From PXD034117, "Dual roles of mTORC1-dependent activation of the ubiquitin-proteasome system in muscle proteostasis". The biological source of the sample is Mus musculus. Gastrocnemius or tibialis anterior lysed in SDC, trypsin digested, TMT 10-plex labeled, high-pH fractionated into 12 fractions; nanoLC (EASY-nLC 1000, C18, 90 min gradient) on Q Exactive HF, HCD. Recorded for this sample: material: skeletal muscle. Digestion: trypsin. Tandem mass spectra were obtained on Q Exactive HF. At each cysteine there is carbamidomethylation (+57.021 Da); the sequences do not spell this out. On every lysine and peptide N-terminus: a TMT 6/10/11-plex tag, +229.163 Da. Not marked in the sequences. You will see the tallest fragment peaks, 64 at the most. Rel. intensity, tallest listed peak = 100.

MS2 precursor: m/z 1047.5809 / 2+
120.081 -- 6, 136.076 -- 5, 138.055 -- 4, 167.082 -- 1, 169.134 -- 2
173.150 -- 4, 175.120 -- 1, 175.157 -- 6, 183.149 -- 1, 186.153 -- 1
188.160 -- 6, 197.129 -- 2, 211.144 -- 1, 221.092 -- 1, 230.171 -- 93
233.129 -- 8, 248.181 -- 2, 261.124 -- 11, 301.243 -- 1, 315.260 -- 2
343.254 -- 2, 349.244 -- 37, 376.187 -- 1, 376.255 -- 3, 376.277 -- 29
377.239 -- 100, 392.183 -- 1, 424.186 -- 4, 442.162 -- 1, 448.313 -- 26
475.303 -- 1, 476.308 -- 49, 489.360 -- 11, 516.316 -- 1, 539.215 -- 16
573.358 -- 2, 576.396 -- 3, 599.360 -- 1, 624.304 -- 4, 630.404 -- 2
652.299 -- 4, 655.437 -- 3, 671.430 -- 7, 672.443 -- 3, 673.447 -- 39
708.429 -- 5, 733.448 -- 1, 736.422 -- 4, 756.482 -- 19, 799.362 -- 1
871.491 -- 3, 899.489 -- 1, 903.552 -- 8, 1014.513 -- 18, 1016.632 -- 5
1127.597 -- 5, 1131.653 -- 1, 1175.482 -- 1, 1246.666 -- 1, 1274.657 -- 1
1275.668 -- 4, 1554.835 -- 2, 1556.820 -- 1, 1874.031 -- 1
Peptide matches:
1. FVPYYDLFM[Oxidation]PSLK, 0.99
Formula: C97[13C]8H154N16[15N]2O24S | Monoisotopic mass: 2093.1313 Da | Precursor error: +7.6 ppm | Share of listed intensity explained: 89% | Bonds covered: 12 of 12 | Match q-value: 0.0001 | From protein: Importin-5 (Ipo5, Q8BKC5) | Residues: 527-539 | Organism: Mus musculus | Observed mass: 2093.147 Da
Labelled peaks:
immonium F	120.081
immonium Y	136.076
int VP-CO	169.134
int VP	197.129
whole tag	230.171
int PY-CO	233.129
int PY	261.124
a1	349.244
int DLF	376.187
y1	376.277
b1	377.239
int YDL	392.183
int PYY	424.186
int YYD	442.162
a2	448.313
b2	476.308
y2	489.360
int PYYD	539.215
b3	573.358
y3	576.396
int PYYDL	652.299
y4-H2O	655.437
y4	673.447
a4	708.429
b4	736.422
y5-CH4SO	756.482
int PYYDLF	799.362
a5	871.491
b5	899.489
y6-CH4SO	903.552
b6	1014.513
y7-CH4SO	1016.632
b7	1127.597
a8	1246.666
b8	1274.657
y11-CH4SO	1554.835